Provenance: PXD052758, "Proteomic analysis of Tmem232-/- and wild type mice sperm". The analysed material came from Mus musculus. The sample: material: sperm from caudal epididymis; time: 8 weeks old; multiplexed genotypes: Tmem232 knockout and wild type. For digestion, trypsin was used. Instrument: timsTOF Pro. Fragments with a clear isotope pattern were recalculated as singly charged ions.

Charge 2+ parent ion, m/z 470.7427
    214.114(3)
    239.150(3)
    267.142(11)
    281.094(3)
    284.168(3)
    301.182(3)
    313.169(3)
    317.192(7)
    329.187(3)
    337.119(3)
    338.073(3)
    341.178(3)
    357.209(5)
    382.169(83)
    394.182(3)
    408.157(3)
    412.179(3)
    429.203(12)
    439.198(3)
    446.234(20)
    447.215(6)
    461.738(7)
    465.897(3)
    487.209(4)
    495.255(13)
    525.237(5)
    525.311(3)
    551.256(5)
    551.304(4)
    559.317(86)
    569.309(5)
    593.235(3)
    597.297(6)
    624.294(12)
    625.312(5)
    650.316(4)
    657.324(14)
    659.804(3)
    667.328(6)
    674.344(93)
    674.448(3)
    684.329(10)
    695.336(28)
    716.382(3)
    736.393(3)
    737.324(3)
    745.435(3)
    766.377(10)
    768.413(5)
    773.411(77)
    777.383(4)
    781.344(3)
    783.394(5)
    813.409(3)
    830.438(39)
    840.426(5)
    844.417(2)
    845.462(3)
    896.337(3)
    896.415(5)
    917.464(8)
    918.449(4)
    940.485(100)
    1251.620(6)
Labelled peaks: no ion series assigned
Best hit: none found